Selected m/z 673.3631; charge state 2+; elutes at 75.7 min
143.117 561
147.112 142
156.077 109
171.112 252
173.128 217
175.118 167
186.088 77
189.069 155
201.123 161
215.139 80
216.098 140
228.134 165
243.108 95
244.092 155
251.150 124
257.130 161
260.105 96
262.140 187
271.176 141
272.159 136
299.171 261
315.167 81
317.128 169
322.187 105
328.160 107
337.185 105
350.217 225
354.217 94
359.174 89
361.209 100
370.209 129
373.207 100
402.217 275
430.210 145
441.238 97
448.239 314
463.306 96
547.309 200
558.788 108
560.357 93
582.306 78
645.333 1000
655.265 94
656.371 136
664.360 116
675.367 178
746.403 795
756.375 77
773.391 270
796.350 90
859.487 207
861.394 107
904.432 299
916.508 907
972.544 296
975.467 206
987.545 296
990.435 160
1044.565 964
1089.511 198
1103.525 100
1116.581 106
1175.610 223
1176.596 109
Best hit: GLMGAGIAQVSVDK
Estimated confidence: 99%
Competing matches: none close
Monoisotopic mass: 1344.7071 Da; Protein match: Trifunctional enzyme subunit alpha, mitochondrial (Hadha, G3GXQ3); Protein's organism: Cricetulus griseus
Ion assignments:
- a2, 143.117
- y1, 147.112
- b2, 171.112
- internal-GAG, 186.088
- internal-MG, 189.069
- internal-QV, 228.134
- internal-MGA, 260.105
- y2, 262.140
- internal-AQV, 299.171
- internal-QVS, 315.167
- internal-MGAG, 317.128
- b4, 359.174
- y3, 361.209
- internal-GIAQ, 370.209
- a5, 402.217
- b5, 430.210
- y4, 448.239
- y5, 547.309
- b7-H2O, 582.306
- prec-H2O²⁺, 664.360
- y6, 675.367
- y7, 746.403
- y8, 859.487
- y9, 916.508
- y10, 987.545
- y11, 1044.565
- y12, 1175.610

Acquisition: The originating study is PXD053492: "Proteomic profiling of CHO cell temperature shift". This one is from Cricetulus griseus. Sample details: strain: CHO-K1 (monoclonal antibody producing); material: cells; medium: SFM-II; treatment: temperature shift to 31 °C. Proteins were cut into peptides with trypsin. Note that the data were acquired on Orbitrap Eclipse with HCD fragmentation.